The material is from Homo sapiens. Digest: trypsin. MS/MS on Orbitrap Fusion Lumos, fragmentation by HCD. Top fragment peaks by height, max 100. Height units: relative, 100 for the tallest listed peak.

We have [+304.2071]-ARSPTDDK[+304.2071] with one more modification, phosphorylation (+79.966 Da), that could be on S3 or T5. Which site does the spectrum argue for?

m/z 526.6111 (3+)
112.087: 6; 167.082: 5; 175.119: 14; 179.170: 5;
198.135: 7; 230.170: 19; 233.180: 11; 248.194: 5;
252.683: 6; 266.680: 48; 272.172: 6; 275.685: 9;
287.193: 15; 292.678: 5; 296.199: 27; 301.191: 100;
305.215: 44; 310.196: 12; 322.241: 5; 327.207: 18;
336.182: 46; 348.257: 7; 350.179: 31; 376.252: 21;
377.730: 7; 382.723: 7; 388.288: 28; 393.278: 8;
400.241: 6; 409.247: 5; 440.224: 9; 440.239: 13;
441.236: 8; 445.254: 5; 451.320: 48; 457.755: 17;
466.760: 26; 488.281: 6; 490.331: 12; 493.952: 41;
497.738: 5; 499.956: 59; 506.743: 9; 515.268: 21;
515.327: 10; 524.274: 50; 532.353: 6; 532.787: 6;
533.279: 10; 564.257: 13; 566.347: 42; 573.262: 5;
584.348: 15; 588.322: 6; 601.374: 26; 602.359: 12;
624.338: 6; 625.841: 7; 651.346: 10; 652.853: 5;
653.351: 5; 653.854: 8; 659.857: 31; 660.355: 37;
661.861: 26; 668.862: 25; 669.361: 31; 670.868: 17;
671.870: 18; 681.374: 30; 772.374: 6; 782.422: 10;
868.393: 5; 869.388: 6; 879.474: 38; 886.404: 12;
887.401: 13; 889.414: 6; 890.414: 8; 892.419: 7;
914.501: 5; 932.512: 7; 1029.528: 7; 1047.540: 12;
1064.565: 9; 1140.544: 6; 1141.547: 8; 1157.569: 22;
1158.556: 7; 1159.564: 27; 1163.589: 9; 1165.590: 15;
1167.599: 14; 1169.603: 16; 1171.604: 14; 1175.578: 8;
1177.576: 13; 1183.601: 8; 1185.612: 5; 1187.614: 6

It is on S3, making the peptide [+304.2071]-ARS[+79.9663]PTDDK[+304.2071]. Supporting ion data: b3(2+) at 350.179, y5(2+) at 440.239 and y5 at 879.474. Fit: S3, not T5.

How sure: 99%
Peak annotations:
112.087,imm(R-NH3)
266.680,b2(2+)
301.191,b3-H3PO4(2+)
305.215,cleaved tag
348.257,a1
350.179,b3(2+)
376.252,b1
400.241,b5-H3PO4(2+)
440.224,b5-H2O(2+)
440.239,y5(2+)
451.320,y1
457.755,b6-H3PO4(2+)
493.952,p-H3PO4(3+)
497.738,b6-H2O(2+)
506.743,b6(2+)
515.268,b7-H3PO4(2+)
515.327,b2-NH3
532.353,b2
564.257,b7(2+)
566.347,y2
601.374,b3-H3PO4
681.374,y3
782.422,y4
879.474,y5
914.501,b6-H3PO4
1029.528,b7-H3PO4